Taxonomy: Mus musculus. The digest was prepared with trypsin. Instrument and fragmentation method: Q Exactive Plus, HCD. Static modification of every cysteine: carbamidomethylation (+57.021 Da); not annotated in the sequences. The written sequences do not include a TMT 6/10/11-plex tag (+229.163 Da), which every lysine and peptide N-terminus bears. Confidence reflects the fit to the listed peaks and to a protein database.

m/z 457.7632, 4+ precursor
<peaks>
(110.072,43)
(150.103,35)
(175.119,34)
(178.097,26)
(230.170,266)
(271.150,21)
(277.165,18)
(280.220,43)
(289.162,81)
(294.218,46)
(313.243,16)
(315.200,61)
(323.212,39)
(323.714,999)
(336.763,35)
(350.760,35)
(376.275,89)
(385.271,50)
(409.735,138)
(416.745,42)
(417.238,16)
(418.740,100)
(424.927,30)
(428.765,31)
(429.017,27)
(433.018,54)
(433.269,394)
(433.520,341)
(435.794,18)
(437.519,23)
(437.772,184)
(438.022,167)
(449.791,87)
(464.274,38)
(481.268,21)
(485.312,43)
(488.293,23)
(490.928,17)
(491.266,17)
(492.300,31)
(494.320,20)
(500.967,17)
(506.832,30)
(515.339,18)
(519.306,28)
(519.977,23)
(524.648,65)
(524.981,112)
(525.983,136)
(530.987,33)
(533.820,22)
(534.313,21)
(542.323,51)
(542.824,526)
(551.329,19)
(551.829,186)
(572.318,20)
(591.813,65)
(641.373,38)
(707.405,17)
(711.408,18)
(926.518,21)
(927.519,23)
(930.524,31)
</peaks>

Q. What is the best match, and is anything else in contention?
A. KLS(+79.97)EADNRK, probability 99%

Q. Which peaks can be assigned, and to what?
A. y1+ 376.28, y3++ 323.71, y5++ 416.75, y6++ 481.27, b1++ 294.22, b2++ 350.76, b6++ 591.81, y3-NH3++ 315.20, y8-H3PO4++ 572.32, b3-H3PO4++ 385.27, b4-H3PO4++ 449.79, b5-H3PO4++ 485.31, b6-H3PO4++ 542.82, parent-H3PO4++++ 433.27, internal-NR 271.15, whole tag 230.17, parent-H3PO4++++ 13C 433.52